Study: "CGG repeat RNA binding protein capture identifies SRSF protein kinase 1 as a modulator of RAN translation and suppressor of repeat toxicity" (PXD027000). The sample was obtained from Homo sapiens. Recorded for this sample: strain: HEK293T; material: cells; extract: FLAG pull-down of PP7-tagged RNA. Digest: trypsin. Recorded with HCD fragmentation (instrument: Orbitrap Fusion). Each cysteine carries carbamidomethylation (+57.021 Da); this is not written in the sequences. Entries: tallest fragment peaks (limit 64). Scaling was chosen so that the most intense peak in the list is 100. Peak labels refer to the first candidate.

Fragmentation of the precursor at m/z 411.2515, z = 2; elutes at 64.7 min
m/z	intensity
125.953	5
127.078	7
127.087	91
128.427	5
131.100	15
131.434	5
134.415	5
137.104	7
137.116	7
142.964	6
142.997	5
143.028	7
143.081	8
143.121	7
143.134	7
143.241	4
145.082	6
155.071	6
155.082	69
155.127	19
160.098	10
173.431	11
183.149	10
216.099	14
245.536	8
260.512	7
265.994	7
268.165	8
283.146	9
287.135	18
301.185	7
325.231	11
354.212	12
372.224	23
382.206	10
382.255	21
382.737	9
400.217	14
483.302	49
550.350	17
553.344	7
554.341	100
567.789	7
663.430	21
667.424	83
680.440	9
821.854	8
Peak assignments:
a2	127.09
y1-H2O	137.12
b2	155.08
y1	155.13
TGG internal	216.10
b3	268.17
ATGG internal	287.14
y3	325.23
y4	382.26
y8++	382.74
y5	483.30
y6	554.34
y7	667.42
Assignment: GPLATGGIK[Label:13C(6)15N(2)]
How sure: 0.99
Other possibilities: -
Mods: a heavy SILAC label on K9; Theoretical neutral mass: 820.4898 Da; Precursor mass error: -1.6 ppm; Intensity explained: 63%; Backbone bonds with an ion: 7 of 8; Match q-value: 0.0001; Observed mass: 820.488 Da